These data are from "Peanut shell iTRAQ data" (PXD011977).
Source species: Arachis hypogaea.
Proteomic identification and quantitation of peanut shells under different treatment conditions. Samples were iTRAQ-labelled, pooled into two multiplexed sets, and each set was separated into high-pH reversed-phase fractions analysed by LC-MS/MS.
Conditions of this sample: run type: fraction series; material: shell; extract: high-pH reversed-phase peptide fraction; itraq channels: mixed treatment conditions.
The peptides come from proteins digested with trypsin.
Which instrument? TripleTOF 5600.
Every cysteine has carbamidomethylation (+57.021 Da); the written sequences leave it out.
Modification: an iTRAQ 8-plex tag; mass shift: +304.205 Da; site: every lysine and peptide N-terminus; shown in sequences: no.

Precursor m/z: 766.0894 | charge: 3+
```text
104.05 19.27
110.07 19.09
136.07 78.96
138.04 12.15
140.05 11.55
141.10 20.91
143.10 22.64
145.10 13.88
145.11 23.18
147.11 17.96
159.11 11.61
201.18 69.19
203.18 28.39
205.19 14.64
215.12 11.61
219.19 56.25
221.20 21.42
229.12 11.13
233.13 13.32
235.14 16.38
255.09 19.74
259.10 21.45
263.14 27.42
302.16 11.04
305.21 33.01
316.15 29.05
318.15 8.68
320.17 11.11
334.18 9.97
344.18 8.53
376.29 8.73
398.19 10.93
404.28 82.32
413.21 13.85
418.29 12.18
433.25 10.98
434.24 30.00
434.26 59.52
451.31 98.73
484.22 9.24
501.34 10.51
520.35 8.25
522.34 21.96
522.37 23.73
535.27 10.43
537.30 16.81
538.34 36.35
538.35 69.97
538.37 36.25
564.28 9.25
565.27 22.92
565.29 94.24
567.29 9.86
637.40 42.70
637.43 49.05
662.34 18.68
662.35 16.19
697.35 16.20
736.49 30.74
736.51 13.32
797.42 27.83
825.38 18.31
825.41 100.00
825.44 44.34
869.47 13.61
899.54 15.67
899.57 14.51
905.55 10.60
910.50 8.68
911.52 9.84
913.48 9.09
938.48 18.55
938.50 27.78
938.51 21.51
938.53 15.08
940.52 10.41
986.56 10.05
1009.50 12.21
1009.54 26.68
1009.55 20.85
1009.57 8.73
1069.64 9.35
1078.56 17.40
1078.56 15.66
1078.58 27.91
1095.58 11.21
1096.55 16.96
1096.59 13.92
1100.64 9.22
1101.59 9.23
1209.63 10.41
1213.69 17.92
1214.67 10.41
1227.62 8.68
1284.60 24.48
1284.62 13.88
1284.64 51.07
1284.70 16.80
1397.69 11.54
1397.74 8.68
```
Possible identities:
  EMPYIASMGIYVVSK 0.99
Molecular formula: C91[13C]14H170N22[15N]2O28S2
Calculated mass: 2295.2468 Da
Share of listed intensity explained: 38%
Bond coverage: 14 of 14
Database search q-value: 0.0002
Order taken from the database: none
Marked peaks: y(1) 451.31; y(2) 538.35; y(3) 637.43; y(4) 736.49; y(5) 899.54; y(7) 1069.64; b(1) 434.26; b(2) 565.29; b(3) 662.35; b(4) 825.41; b(5) 938.50; b(6) 1009.54; b(7) 1096.55; b(8) 1227.62; b(9) 1284.62; b(10) 1397.69; y(2)-H2O 520.35; b(7)-H2O 1078.56; a(2) 537.30; a(4) 797.42; a(5) 910.50; internal MGI 302.16; internal GIYV 433.25; immonium M 104.05; immonium Y 136.07; whole tag 305.21